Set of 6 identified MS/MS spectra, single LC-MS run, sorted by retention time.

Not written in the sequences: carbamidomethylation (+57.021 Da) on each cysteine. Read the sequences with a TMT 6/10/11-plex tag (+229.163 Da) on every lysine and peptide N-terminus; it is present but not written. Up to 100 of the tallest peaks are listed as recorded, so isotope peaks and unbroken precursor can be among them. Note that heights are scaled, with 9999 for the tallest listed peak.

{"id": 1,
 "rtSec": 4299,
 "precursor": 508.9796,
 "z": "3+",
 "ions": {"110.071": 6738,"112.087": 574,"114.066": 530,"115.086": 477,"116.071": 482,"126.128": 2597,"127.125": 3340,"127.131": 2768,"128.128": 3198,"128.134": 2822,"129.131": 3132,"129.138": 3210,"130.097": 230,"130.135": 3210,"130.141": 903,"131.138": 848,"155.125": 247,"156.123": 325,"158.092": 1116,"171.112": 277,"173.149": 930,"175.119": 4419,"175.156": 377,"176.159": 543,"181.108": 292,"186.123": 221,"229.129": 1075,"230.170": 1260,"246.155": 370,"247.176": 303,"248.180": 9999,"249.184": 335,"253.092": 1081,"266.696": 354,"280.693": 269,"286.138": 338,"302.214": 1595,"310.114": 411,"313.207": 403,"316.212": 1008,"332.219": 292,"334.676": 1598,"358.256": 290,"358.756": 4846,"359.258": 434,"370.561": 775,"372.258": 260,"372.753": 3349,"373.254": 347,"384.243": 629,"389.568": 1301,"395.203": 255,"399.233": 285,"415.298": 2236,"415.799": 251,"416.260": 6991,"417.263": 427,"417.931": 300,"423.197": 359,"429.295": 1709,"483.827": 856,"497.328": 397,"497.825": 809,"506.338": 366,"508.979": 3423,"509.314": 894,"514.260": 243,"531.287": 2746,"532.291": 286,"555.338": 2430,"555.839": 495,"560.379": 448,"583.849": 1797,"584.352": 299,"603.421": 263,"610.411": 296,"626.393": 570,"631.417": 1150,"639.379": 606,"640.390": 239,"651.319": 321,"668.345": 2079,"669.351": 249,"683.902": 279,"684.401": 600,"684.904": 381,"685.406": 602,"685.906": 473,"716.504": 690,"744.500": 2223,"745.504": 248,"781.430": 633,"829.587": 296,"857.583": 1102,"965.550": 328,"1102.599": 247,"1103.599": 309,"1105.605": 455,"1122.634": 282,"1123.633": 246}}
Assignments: 112.09 imm R-NH3, 126.13 tag reporter, 127.13 tag reporter, 127.13 tag reporter, 128.13 tag reporter, 128.13 tag reporter, 129.13 tag reporter, 129.14 tag reporter, 130.14 tag reporter, 130.14 tag reporter, 131.14 tag reporter, 158.09 y1-NH3, 175.12 y1, 229.13 y2-NH3, 246.16 y2, 302.21 y3++, 358.76 y4++, 359.26 y4++ 13C, 583.85 y7++, 584.35 y7++ 13C, 603.42 y3, 716.50 y4
Candidate: QYRMLKAR via the M+1 peak, 0.95
PTMs: only the fixed ones
Residues whose order the peaks leave open: Y2-M4

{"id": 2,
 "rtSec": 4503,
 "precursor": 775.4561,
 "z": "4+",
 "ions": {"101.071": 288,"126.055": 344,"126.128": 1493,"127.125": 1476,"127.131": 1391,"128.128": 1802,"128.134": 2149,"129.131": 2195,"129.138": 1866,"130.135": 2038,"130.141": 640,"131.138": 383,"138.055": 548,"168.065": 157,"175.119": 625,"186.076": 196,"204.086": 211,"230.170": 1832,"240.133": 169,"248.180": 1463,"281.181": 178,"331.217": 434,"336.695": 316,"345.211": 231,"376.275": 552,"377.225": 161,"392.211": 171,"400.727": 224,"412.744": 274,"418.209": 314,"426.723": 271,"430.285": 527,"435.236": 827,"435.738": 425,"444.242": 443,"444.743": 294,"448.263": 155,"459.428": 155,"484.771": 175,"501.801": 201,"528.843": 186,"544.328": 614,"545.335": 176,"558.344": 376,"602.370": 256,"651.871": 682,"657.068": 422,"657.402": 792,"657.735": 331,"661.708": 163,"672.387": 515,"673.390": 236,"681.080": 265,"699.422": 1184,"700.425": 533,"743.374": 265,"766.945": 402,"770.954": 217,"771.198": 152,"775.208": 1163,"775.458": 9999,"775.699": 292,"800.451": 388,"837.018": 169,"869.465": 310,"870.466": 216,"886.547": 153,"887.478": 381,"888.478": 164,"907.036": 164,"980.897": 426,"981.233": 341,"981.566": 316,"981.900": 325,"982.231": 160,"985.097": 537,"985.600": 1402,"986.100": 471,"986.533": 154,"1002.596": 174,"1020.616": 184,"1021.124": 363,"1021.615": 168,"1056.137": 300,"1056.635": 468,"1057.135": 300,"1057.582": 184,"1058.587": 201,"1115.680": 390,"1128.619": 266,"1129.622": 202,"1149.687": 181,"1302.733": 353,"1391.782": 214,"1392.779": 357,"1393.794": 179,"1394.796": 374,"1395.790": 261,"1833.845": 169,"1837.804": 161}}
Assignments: 101.07 imm Q, 126.13 tag reporter, 127.13 tag reporter, 127.13 tag reporter, 128.13 tag reporter, 128.13 tag reporter, 129.13 tag reporter, 129.14 tag reporter, 130.14 tag reporter, 130.14 tag reporter, 131.14 tag reporter, 230.17 cleaved tag, 240.13 internal AAP, 331.22 b1, 376.28 y1, 430.29 b2, 528.84 y5++, 544.33 b3, 545.34 b3 13C, 602.37 y3, 657.07 y11+++, 657.40 y11+++ 13C, 657.74 y11+++ 13C2, 672.39 b4, 673.39 b4 13C, 699.42 y4, 700.43 y4 13C, 800.45 b5, 869.47 b6-H2O, 870.47 b6-H2O 13C, 887.48 b6, 888.48 b6 13C, 985.10 y11++, 985.60 y11++ 13C, 986.10 y11++ 13C2, 1020.62 y12++, 1021.12 y12++ 13C, 1056.14 y13++, 1056.64 y13++ 13C, 1057.14 y13++ 13C2, 1057.58 b8, 1058.59 b8 13C, 1128.62 b9, 1129.62 b9 13C
Candidate: TVNQQSVAAPTVKEEKPPEK via the M+2 peak, 0.99
PTMs: only the fixed ones
Residues whose order the peaks leave open: P10-E15, P18-E19

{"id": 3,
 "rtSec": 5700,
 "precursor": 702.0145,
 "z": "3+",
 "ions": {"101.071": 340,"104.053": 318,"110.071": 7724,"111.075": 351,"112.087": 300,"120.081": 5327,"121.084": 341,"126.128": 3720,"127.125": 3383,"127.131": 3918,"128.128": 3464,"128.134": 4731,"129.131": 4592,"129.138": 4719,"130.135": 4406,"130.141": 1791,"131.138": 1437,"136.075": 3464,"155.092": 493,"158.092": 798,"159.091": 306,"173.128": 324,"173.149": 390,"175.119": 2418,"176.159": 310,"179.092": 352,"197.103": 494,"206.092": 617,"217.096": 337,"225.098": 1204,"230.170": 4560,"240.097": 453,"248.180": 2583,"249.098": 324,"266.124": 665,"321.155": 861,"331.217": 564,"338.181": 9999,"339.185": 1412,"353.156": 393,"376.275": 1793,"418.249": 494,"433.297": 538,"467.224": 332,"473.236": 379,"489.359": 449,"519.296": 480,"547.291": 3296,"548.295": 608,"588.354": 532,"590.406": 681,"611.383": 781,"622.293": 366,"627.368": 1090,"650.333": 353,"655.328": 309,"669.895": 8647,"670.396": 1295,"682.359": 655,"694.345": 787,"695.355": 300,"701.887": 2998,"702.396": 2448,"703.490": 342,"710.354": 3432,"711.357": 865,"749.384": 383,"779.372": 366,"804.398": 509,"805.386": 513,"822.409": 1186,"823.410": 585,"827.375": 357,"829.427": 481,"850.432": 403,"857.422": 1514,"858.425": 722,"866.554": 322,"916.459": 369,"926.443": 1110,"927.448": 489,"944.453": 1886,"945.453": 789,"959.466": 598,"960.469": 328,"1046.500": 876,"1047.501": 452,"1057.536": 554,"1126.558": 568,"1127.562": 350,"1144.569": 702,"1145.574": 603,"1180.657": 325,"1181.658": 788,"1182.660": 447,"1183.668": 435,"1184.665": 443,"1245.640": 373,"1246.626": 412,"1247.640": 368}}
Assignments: 101.07 imm Q, 110.07 imm H, 111.08 imm H 13C, 112.09 imm R-NH3, 120.08 imm F, 121.08 imm F 13C, 126.13 tag reporter, 127.13 tag reporter, 127.13 tag reporter, 128.13 tag reporter, 128.13 tag reporter, 129.13 tag reporter, 129.14 tag reporter, 130.14 tag reporter, 130.14 tag reporter, 131.14 tag reporter, 136.08 imm Y, 158.09 y1-NH3, 175.12 y1, 197.10 internal SH-CO, 225.10 internal SH, 230.17 cleaved tag, 266.12 internal HQ, 321.16 y2-NH3, 331.22 b1, 338.18 y2, 339.19 y2 13C, 353.16 internal SHQ, 418.25 b2, 519.30 a3, 547.29 b3, 548.30 b3 13C, 682.36 a4, 694.35 y5, 710.35 b4, 711.36 b4 13C, 804.40 y6-H2O, 805.39 y6-NH3, 822.41 y6, 823.41 y6 13C, 829.43 a5, 857.42 b5, 858.43 b5 13C, 916.46 a6, 926.44 b6-H2O, 927.45 b6-H2O 13C, 944.45 b6, 945.45 b6 13C, 959.47 y7, 960.47 y7 13C, 1046.50 y8, 1047.50 y8 13C, 1057.54 b7, 1126.56 b8-H2O, 1127.56 b8-H2O 13C, 1144.57 b8, 1145.57 b8 13C
Candidate: TSEYFSLSHQQLDYR via the M+1 peak, 0.99
PTMs: only the fixed ones
Residues whose order the peaks leave open: Q11-D13

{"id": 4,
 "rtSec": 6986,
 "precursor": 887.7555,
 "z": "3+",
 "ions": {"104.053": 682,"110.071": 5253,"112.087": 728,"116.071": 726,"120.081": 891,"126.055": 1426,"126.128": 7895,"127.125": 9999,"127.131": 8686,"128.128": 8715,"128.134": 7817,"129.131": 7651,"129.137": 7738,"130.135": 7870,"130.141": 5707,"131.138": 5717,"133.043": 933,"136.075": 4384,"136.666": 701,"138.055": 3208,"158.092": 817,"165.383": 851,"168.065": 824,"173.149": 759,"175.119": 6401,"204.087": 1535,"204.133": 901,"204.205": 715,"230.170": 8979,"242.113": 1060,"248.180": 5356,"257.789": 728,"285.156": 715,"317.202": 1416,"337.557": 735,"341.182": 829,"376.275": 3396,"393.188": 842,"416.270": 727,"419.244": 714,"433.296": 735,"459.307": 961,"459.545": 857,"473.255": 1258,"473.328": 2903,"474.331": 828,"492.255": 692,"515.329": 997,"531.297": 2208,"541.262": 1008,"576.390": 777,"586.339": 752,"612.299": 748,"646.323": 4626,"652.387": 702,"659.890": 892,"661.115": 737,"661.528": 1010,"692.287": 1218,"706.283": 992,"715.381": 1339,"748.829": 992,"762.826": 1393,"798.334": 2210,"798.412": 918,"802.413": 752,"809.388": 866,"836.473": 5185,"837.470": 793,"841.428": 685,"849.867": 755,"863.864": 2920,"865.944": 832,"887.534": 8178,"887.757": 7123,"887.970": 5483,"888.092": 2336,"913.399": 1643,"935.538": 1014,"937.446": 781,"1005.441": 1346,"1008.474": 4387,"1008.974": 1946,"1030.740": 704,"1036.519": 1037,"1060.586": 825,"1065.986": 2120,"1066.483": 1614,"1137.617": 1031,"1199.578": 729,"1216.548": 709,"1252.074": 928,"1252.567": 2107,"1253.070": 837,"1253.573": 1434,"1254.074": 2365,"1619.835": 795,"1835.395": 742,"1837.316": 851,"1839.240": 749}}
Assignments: 104.05 imm M, 110.07 imm H, 112.09 imm R-NH3, 126.13 tag reporter, 127.13 tag reporter, 127.13 tag reporter, 128.13 tag reporter, 128.13 tag reporter, 129.13 tag reporter, 129.14 tag reporter, 130.14 tag reporter, 130.14 tag reporter, 131.14 tag reporter, 133.04 imm C(cam), 136.08 imm Y, 158.09 y1-NH3, 175.12 y1, 230.17 cleaved tag, 317.20 b1, 393.19 internal PSHA, 416.27 b2, 492.26 internal PSHAV, 515.33 y5, 531.30 b3, 646.32 b4, 652.39 y6, 809.39 b5, 836.47 y8, 837.47 y8 13C, 887.76 p+++, 888.09 p+++ 13C, 935.54 y9, 937.45 b6, 1008.47 y17++, 1008.97 y17++ 13C, 1065.99 y18++, 1066.48 y18++ 13C, 1137.62 y11
Candidate: SVDDYQECYLAMVPSHAVVAR plus a sodium ion in place of a proton (+21.982 Da), site not determined, 0.90

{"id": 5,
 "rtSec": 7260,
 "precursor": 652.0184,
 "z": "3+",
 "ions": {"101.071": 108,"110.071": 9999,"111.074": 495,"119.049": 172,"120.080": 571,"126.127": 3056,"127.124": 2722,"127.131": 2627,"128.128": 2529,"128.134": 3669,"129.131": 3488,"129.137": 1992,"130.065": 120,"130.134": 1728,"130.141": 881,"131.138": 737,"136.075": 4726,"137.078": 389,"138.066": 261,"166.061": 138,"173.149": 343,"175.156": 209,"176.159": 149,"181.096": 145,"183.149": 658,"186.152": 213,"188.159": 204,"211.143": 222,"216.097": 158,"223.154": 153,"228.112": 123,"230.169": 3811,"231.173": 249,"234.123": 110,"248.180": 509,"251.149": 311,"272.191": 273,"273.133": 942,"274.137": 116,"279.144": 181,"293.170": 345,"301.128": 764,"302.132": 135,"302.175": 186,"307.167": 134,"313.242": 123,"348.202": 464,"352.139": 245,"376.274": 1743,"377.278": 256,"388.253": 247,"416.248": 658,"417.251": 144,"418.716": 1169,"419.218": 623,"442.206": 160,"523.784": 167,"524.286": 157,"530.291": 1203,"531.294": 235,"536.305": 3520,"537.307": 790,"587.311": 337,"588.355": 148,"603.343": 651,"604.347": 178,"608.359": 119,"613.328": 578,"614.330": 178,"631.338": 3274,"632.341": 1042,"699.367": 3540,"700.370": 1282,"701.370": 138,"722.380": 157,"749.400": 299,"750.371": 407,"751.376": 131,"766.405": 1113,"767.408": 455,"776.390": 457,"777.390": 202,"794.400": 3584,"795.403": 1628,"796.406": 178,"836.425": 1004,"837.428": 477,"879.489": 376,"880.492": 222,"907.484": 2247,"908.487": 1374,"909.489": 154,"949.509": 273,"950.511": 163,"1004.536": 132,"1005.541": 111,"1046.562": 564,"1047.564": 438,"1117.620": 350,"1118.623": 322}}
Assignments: 110.07 imm H, 111.07 imm H 13C, 126.13 tag reporter, 127.12 tag reporter, 127.13 tag reporter, 128.13 tag reporter, 128.13 tag reporter, 129.13 tag reporter, 129.14 tag reporter, 130.13 tag reporter, 130.14 tag reporter, 131.14 tag reporter, 136.08 imm Y, 137.08 imm Y 13C, 183.15 internal IP-CO, 211.14 internal IP, 216.10 internal NT, 223.15 internal LH-CO, 230.17 cleaved tag, 231.17 cleaved tag 13C, 251.15 internal LH, 273.13 internal HY-CO, 274.14 internal HY-CO 13C, 301.13 internal HY, 302.13 internal HY 13C, 348.20 internal PLH, 376.27 y1, 377.28 y1 13C, 388.25 a1, 416.25 b1, 417.25 b1 13C, 418.72 y4++, 419.22 y4++ 13C, 523.78 y6++, 524.29 y6++ 13C, 530.29 b2, 531.29 b2 13C, 536.31 y2, 537.31 y2 13C, 603.34 a3, 604.35 a3 13C, 613.33 b3-H2O, 614.33 b3-H2O 13C, 631.34 b3, 632.34 b3 13C, 699.37 y3, 700.37 y3 13C, 701.37 y3 13C2, 766.41 a4, 767.41 a4 13C, 776.39 b4-H2O, 777.39 b4-H2O 13C, 794.40 b4, 795.40 b4 13C, 796.41 b4 13C2, 836.43 y4, 837.43 y4 13C, 879.49 a5, 880.49 a5 13C, 907.48 b5, 908.49 b5 13C, 909.49 b5 13C2, 949.51 y5, 950.51 y5 13C, 1004.54 b6, 1005.54 b6 13C, 1046.56 y6, 1047.56 y6 13C, 1117.62 b7, 1118.62 b7 13C
Candidate: WNTYIPLHYCK via the M+1 peak, 0.99
PTMs: only the fixed ones
Residues whose order the peaks leave open: none

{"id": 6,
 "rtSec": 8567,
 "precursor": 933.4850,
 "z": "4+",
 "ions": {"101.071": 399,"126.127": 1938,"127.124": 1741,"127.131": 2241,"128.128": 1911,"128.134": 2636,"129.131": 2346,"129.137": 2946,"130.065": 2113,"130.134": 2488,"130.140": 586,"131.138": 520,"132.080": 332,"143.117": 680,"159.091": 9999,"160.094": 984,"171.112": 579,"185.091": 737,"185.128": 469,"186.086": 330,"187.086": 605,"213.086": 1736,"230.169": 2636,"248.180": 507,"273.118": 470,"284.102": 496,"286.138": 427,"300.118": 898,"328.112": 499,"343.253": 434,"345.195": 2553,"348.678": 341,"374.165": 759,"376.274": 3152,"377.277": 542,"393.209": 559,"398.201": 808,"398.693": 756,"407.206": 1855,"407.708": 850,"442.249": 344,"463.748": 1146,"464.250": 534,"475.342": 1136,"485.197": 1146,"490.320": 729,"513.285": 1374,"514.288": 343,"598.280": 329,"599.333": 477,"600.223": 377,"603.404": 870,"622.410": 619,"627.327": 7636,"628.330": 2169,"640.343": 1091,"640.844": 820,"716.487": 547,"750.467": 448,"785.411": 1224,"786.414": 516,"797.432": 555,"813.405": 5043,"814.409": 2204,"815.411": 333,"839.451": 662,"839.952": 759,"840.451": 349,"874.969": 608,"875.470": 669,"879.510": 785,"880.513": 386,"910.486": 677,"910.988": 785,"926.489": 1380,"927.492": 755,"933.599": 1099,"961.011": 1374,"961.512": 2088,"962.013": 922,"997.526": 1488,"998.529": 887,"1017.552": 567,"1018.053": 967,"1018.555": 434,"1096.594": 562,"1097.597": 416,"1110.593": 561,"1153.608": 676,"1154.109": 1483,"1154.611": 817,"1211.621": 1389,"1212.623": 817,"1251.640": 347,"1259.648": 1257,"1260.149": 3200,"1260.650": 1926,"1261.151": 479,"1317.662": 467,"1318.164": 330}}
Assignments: 101.07 imm Q, 126.13 tag reporter, 127.12 tag reporter, 127.13 tag reporter, 128.13 tag reporter, 128.13 tag reporter, 129.13 tag reporter, 129.14 tag reporter, 130.13 tag reporter, 130.14 tag reporter, 131.14 tag reporter, 143.12 internal AV-CO, 159.09 imm W, 160.09 imm W 13C, 171.11 internal AV, 185.09 internal DP-CO, 185.13 internal LA, 186.09 internal AN, 213.09 internal DP, 230.17 cleaved tag, 273.12 internal SGQ, 286.14 internal AVD, 300.12 internal PDS, 328.11 internal DPD, 345.20 b1, 376.27 y1, 377.28 y1 13C, 442.25 b2, 475.34 y2, 485.20 internal PDSGQ, 513.29 b3, 514.29 b3 13C, 598.28 internal PDSGQI, 599.33 a4, 622.41 y3, 627.33 b4, 628.33 b4 13C, 640.34 y8++, 640.84 y8++ 13C, 750.47 y4, 785.41 a5, 786.41 a5 13C, 813.41 b5, 814.41 b5 13C, 815.41 b5 13C2, 839.45 y12++, 839.95 y12++ 13C, 840.45 y12++ 13C2, 874.97 y13++, 875.47 y13++ 13C, 879.51 y5, 880.51 y5 13C, 910.49 y14++, 910.99 y14++ 13C, 926.49 b6, 927.49 b6 13C, 961.01 y15++, 961.51 y15++ 13C, 962.01 y15++ 13C2, 997.53 b7, 998.53 b7 13C, 1017.55 y16++, 1018.05 y16++ 13C, 1018.56 y16++ 13C2, 1096.59 b8, 1097.60 b8 13C, 1153.61 y19++, 1154.11 y19++ 13C, 1154.61 y19++ 13C2, 1211.62 b9, 1212.62 b9 13C, 1259.65 y21++, 1260.15 y21++ 13C, 1260.65 y21++ 13C2, 1261.15 y21++ 13C3
Candidate: DPANWLAVDPDSGQITAAGILDREDEQFVK via the M+2 peak, 0.99
PTMs: only the fixed ones
Residues whose order the peaks leave open: P10-D11, S12-Q14, G19-D22, R23-D25

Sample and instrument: The biological source of the sample is Mus musculus. Recorded for this sample: material: primary lung fibroblasts; tmt channels: control, hypoosmotic, hyperosmotic, low temperature, high temperature (duplicates) mixed in one run. Protein cleavage by trypsin. MS instrument: Q Exactive | fragmentation: HCD.